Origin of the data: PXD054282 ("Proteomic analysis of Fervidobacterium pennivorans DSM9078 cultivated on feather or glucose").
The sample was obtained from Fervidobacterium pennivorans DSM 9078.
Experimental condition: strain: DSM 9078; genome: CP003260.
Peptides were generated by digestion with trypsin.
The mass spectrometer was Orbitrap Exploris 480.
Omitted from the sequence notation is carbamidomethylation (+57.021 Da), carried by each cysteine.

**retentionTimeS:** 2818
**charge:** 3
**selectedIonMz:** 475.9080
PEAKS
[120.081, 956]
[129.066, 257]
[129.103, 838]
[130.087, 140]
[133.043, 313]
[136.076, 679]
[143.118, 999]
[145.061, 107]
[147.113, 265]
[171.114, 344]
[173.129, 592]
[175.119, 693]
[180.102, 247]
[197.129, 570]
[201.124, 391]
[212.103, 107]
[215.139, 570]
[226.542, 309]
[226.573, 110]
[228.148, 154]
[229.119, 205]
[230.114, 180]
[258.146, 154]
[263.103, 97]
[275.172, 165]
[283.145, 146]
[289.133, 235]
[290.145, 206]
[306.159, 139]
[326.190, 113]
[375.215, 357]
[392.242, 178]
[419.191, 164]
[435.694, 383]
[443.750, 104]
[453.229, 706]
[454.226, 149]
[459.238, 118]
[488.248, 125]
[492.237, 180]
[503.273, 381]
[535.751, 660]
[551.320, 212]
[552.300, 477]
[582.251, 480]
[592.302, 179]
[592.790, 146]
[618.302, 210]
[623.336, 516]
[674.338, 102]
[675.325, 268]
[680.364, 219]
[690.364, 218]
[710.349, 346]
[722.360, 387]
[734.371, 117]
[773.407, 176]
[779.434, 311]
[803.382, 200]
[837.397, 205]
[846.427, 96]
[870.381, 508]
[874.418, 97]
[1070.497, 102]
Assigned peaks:
175.12  y1
136.08  imm. Y
535.75  y8²⁺
215.14  a2
870.38  y6
582.25  y4
435.69  y6²⁺
710.35  y5
133.04  imm. C(cam)
290.15  y2
492.24  y7²⁺
592.30  y9²⁺
419.19  y3
1070.50  y8
Likeliest peptide: EIISLCKYEDR - 99%
Monoisotopic mass: 1424.6970 Da
Intensity explained: 28%
Backbone bonds with an ion: 9 of 10
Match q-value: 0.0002
Stretches of unproven order: E1-I2